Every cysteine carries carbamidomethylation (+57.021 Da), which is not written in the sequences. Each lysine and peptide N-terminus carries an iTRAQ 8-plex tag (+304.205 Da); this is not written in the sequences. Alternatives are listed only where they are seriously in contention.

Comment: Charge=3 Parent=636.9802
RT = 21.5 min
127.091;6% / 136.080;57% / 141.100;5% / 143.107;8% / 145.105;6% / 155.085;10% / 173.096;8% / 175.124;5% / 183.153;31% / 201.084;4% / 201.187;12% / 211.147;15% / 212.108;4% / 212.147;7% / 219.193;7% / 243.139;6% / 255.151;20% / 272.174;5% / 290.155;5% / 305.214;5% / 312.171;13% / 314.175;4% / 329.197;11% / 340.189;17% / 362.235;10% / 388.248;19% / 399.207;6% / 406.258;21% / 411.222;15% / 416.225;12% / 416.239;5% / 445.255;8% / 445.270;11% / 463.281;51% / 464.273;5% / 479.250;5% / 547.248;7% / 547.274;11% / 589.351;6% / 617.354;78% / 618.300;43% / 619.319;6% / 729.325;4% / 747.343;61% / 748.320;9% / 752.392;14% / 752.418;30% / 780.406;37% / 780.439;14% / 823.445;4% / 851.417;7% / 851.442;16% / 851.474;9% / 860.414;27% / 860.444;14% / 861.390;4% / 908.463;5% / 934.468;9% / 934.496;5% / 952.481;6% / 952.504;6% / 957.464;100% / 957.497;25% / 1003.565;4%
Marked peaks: 272.174 [y2 +PR]; 329.197 [y3 +G]; 416.225 [y4 +S]; 547.274 [y5 +M]; 618.300 [y6 +A]; 747.343 [y7 +E]; 860.444 [y8 +L]; 957.497 [y9 +P]; 479.250 [y9++]; 406.258 [b1 +T]; 463.281 [b2 +G]; 617.354 [b4 +PG]; 780.406 [b5 +Y]; 851.442 [b6 +A]; 952.504 [b7 +T]; 312.171 [y3-NH3]; 729.325 [y7-H2O]; 445.270 [b2-H2O]; 934.496 [b7-H2O]; 752.418 [a5]; 340.189 [internal-PLE]; 411.222 [internal-PLEA]; 305.214 [intact tag]
Top hit: TGPGYATPLEAMSGPR
Estimated confidence: confident, 99%
Modified residues: only the fixed ones
Chemical formula: C76[13C]7H133N22[15N]O26S
Calculated mass: 1907.9718 Da
Error: -27.8 ppm
Bonds covered: 13 of 15
Order not shown by the fragments: P3-G4, P15-R16

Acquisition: The sample was prepared from Arachis hypogaea. The sample: run type: fraction series; material: shell; extract: high-pH reversed-phase peptide fraction; itraq channels: mixed treatment conditions. Protease for the digest: trypsin. Run on TripleTOF 5600.